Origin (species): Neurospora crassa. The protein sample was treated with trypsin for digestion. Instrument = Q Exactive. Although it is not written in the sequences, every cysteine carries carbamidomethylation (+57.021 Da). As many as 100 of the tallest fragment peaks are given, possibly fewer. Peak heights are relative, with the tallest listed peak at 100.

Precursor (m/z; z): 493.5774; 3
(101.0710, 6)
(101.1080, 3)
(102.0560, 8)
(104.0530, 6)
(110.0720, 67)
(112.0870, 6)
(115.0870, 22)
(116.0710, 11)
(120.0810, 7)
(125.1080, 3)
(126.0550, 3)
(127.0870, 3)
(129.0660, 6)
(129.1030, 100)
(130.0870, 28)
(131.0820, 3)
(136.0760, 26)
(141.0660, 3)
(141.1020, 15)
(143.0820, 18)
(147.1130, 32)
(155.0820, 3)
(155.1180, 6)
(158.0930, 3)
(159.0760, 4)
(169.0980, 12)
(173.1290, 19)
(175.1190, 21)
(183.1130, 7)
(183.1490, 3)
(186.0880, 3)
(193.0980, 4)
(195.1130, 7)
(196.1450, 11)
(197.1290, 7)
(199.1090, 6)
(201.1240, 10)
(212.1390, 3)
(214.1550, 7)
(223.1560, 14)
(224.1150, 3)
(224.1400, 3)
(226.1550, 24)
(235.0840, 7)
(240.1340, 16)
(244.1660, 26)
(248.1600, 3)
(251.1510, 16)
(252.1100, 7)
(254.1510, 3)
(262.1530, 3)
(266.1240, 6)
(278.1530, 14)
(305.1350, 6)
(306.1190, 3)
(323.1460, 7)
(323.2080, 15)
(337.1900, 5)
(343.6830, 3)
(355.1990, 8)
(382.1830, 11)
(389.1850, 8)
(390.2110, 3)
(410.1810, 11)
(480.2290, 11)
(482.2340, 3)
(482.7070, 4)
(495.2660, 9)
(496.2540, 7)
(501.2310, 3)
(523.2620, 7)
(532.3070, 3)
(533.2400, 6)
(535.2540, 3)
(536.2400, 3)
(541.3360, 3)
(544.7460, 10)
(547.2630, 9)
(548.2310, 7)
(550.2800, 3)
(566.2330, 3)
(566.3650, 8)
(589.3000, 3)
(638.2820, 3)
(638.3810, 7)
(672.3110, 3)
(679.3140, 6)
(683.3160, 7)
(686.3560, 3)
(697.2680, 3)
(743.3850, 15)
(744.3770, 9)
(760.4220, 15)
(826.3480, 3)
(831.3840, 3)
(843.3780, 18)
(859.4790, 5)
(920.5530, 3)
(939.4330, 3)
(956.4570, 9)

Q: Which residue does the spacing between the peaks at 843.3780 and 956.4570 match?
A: The observed gap, 113.0790, agrees with the residue mass of leucine or isoleucine (L/I), 113.0841.

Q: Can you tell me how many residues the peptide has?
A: A total of 13 residues.

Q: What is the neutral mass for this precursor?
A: (m/z − 1.00728) × 3 = 1477.710 Da.

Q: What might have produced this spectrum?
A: LSANHLGNHQEMK - high

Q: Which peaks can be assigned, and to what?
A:
101.0710,Q immonium
101.1080,K immonium
102.0560,E immonium
104.0530,M immonium
110.0720,H immonium
129.1030,y1-18
130.0870,y1-17
147.1130,y1
173.1290,a2
183.1130,b2-18
201.1240,b2
244.1660,a3
254.1510,b3-18
278.1530,y2
323.1460,internal-ANH
389.1850,y3-18
410.1810,internal-SANH
495.2660,a5
523.2620,b5
535.2540,y4
547.2630,y9(2+)
672.3110,y5
683.3160,y12(2+)
826.3480,y7-17
843.3780,y7
939.4330,y8-17
956.4570,y8

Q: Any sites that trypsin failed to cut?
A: Missed cleavages: none.

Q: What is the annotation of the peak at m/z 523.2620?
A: The peak at m/z 523.2620 is the ion b5, which here means the first 5 residues (LSANH), charge 1+.

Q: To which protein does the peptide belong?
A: NADP-dependent alcohol dehydrogenase C (NCU04823, V5IN22), residues 388 to 400.